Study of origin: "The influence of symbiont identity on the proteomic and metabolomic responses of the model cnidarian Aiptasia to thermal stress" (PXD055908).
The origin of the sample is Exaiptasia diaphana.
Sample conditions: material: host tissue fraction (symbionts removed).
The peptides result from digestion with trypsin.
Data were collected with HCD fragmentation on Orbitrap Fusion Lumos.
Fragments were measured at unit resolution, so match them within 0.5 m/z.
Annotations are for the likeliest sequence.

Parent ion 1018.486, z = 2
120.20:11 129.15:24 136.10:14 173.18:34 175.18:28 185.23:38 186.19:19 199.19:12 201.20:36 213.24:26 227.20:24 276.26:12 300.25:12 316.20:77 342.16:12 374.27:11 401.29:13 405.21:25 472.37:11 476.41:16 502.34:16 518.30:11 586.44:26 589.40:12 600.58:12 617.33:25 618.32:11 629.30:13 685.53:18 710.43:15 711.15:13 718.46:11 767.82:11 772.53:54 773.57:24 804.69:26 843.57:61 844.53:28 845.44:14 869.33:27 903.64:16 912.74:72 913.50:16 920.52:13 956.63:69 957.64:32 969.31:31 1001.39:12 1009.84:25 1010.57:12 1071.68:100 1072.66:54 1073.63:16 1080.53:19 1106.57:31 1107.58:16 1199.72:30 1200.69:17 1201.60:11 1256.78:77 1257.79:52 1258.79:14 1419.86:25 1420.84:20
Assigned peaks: {"y2": 276.26, "y4": 476.41, "y5": 589.40, "y6": 718.46, "y8": 920.52, "y10": 1106.57, "y14++": 804.69, "b2": 201.20, "b3": 316.20, "y1-H2O": 129.15, "a2": 173.18, "a4": 401.29, "precursor-H2O++": 1009.84, "imm(F)": 120.20, "y10 M+1": 1107.58}
Ranked matches: {"SIDLPEFQGESDEISIEK": "99%"}
Modifications: none | Elemental formula: C88H138N20O35 | Calculated mass: 2034.9633 Da | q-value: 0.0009 | Stretches of unproven order: S1-I2, P5-Q8, G9-E10, S11-D12, S15-I16, E17-K18